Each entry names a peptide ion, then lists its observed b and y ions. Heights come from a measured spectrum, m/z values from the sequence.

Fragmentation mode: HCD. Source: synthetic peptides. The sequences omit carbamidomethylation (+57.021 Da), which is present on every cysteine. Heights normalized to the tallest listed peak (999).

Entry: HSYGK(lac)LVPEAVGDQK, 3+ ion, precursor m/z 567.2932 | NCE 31
138.089	5	y2++
147.113	195	y1
225.098	68	b2
275.171	162	y2
323.153	354	b5++
373.688	30	y7++
379.695	90	b6++
388.162	47	b3
390.198	61	y3
422.214	524	y8++
429.229	96	b7++
447.220	85	y4
546.288	134	y5
617.325	195	y6
645.299	655	b5
746.368	87	y7
758.383	846	b6
777.383	24	b14++
843.421	999	y8
857.452	185	b7
942.489	27	y9
1083.547	19	b9

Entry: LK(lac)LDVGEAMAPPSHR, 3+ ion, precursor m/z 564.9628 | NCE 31
175.119	259	y1
200.109	12	y3++
248.635	27	y4++
297.161	450	y5++
314.207	128	b2
321.197	16	b5++
332.680	6	y6++
349.708	16	b6++
398.200	12	y7++
414.229	57	b7++
427.292	47	b3
433.719	8	y8++
449.748	21	b8++
496.263	221	y4
542.318	48	b4
576.285	43	y11++
593.315	999	y5
633.798	6	y12++
641.387	45	b5
664.353	284	y6
690.340	13	y13++
691.355	7	b13++
698.408	114	b6
795.393	100	y7
827.451	99	b7
866.430	207	y8
898.488	196	b8
995.473	180	y9
1052.494	42	y10

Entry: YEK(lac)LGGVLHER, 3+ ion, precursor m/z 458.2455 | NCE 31
175.119	703	y1
221.114	238	y3++
277.656	273	y4++
293.113	199	b2
304.162	273	y2
327.190	139	y5++
355.701	96	y6++
360.682	22	b6++
384.212	482	y7++
440.754	386	y8++
441.220	999	y3
493.229	159	b3
540.812	341	y9++
554.305	550	y4
605.333	138	y10++
606.313	31	b4
653.373	110	y5
663.335	17	b5
710.394	139	y6
720.356	48	b6
767.416	970	y7
819.425	34	b7
880.500	332	y8

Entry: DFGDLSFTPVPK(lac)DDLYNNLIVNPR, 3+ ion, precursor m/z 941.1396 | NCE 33
175.119	269	y1
263.103	262	b2
272.172	848	y2
320.124	354	b3
386.215	833	y3
435.151	389	b4
485.283	875	y4
548.235	139	b5
598.367	999	y5
608.346	34	y10++
635.267	148	b6
711.451	440	y6
782.336	79	b7
825.494	421	y7
871.957	599	y14++
883.383	230	b8
939.537	781	y8
941.941	57	b16++
980.436	55	b9
1079.504	102	b10
1102.600	632	y9
1215.684	166	y10
1330.711	183	y11
1445.738	340	y12
1645.854	78	y13
1742.907	313	y14

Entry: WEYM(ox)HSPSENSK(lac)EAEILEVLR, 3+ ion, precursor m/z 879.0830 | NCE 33
175.119	346	y1
288.203	164	y2
316.129	174	b2
387.271	278	y3
479.193	46	b3
516.314	396	y4
517.705	21	b8++
582.227	18	b9++
626.228	22	b4
629.398	682	y5
636.364	18	y10++
639.248	22	b10++
742.482	625	y6
763.287	70	b5
847.344	23	b13++
850.319	238	b6
871.525	585	y7
942.562	999	y8
1034.404	45	b8
1071.604	848	y9
1163.446	91	b9
1271.721	165	y10
1277.489	70	b10
1358.753	101	y11
1364.521	239	b11
1472.796	39	y12
1785.923	19	y15